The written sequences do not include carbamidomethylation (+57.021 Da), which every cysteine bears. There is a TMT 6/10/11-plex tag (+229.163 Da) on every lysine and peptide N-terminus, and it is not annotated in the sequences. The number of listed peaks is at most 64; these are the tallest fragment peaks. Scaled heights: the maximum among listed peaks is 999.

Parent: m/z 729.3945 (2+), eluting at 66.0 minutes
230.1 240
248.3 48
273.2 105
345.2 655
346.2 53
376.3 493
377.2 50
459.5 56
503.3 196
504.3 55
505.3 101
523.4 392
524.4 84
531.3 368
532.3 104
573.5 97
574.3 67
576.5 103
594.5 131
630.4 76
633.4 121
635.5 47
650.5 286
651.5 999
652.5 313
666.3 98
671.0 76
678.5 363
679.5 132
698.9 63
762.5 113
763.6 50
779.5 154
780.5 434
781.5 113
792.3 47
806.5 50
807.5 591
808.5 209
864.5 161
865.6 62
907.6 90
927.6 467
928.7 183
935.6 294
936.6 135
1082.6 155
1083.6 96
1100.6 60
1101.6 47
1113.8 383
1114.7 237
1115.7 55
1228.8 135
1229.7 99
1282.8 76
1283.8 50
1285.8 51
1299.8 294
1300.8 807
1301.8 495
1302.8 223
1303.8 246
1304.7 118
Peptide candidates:
1. DWFEGAFK	0.99
Modifications: only the fixed ones
Elemental formula: C65[13C]8H102N12[15N]2O17
Theoretical neutral mass: 1456.7756 Da
Error: -0.8 ppm
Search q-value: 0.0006
Protein match: Ubiquitin-activating enzyme E1 C-terminal domain-containing protein (PECAL_6P04390, A0A8J2X3C7)
Protein positions: 612-619
Protein's organism: Pelagomonas calceolata
Measured neutral mass: 1456.774 Da
Stretches of unproven order: none
Fragment assignments: 376.3 is y1, 523.4 is y2, 594.5 is y3, 651.5 is y4, 780.5 is y5, 927.6 is y6, 1113.8 is y7, 345.2 is b1, 531.3 is b2, 678.5 is b3, 807.5 is b4, 864.5 is b5, 935.6 is b6, 1082.6 is b7, 505.3 is y2-H2O, 576.5 is y3-H2O, 762.5 is y5-H2O, 503.3 is a2, 650.5 is a3, 779.5 is a4, 907.6 is a6, 377.2 is y1 13C, 524.4 is y2 13C, 532.3 is b2 13C, 652.5 is y4 13C, 679.5 is b3 13C, 781.5 is y5 13C, 808.5 is b4 13C, 865.6 is b5 13C, 928.7 is y6 13C, 936.6 is b6 13C, 1083.6 is b7 13C, 1114.7 is y7 13C

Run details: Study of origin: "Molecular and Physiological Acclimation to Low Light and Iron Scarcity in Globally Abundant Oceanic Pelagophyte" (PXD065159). organism=Pelagomonas calceolata. Experimental condition: strain: CCMP1756; material: cells; medium: Aquil synthetic seawater; mixed conditions: iron replete, deplete and resupply at high and low light, day and night, plus pooled reference; fraction: 4. Peptides were generated by digestion with trypsin. Instrument = LTQ Orbitrap Velos; fragmentation = CID. Fragments were measured at unit resolution, so match them within 0.5 m/z.